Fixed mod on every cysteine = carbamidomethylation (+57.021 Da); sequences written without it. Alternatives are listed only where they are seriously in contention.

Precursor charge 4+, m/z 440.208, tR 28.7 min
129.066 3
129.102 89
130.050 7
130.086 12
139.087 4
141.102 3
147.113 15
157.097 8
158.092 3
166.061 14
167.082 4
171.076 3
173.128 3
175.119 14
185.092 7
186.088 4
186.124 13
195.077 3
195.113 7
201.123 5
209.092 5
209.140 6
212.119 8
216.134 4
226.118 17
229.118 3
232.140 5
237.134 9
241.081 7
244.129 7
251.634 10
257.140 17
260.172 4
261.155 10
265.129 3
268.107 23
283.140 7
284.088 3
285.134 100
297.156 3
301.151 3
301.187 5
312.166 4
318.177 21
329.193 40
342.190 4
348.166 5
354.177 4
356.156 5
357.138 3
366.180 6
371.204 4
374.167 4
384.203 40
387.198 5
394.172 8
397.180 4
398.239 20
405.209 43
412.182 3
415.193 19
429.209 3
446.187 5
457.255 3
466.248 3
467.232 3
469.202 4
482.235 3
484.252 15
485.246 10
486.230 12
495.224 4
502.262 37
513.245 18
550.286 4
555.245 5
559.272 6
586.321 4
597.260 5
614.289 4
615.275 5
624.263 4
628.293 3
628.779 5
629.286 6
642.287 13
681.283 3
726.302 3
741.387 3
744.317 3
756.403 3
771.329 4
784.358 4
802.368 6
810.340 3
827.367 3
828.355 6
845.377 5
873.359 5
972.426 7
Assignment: FHVEEEGKGQDPSGNK (very high, 99%)
Molecular formula: C74H112N22O28
Bond coverage: 12 of 15
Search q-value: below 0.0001
Observed mass: 1756.803 Da
Annotated peaks:
b2	285.134
y1-H2O	129.102
y4	405.209
b3	384.203
y5	502.262
y3	318.177
b4	513.245
a2	257.140
y1	147.113
y5-H2O	484.252
int GK	186.124
b5	642.287
y1-NH3	130.086
y5++	251.634
y2	261.155
int HV	237.134
int PS-CO	157.097
y2-NH3	244.129
int PS	185.092
int HVE	366.180
int HV-CO	209.140
b11++ isotope	629.286
b7	828.355
y8	802.368
int PSGN	356.156
b11++	628.779
y4-H2O	387.198
int HVE-H2O	348.166
b6	771.329
y8-H2O	784.358
int PS-H2O	167.082
int GKGQ	371.204
int GQ	186.088
y12-H2O++	614.289
int DPSG	357.138
b7-H2O	810.340
int VE	229.118
y3-NH3	301.151
int KGQD	429.209
int GQ-CO	158.092
Probable second peptide in the scan: ISKDDPSEKDALQPGR [z=4] - y1 175.119, b2 201.123, y2 232.140, y3 329.193, y4 457.255, b5 559.272, y7 756.403

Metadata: Sample origin: Ovis aries. Sample details: strain: hair sheep. The peptides come from proteins digested with trypsin. The mass spectrometer used for acquisition was Q Exactive Plus.